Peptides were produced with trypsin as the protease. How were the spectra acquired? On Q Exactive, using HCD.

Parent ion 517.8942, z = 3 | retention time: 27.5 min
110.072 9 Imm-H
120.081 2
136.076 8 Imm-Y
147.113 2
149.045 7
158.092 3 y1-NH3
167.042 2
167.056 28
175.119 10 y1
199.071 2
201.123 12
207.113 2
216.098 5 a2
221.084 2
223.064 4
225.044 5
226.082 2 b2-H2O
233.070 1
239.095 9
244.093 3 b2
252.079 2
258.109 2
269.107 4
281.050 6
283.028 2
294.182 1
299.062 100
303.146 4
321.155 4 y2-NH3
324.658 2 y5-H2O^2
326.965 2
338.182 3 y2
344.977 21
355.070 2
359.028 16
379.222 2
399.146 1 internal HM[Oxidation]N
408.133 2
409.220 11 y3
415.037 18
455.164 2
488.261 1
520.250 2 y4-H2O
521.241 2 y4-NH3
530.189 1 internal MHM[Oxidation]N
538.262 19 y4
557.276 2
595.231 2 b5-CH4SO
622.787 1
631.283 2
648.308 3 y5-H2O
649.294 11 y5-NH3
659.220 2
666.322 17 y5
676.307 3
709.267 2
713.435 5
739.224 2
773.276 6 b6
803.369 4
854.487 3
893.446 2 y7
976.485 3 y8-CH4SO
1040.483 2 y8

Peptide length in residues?
Residue count: 12.

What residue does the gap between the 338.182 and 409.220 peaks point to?
gap=71.038; residue=alanine (A); residue mass=71.037

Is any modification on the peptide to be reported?
Yes, the peptide carries oxidation on M5.

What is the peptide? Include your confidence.
  NEMHM[Oxidation]NIQEAYR	good
  NEM[Oxidation]HMNIQEAYR	speculative

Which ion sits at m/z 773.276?
For m/z 773.276, the assignment is b6: the first 6 residues (NEMHMN), charge 1+.

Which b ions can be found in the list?
b2 and b6.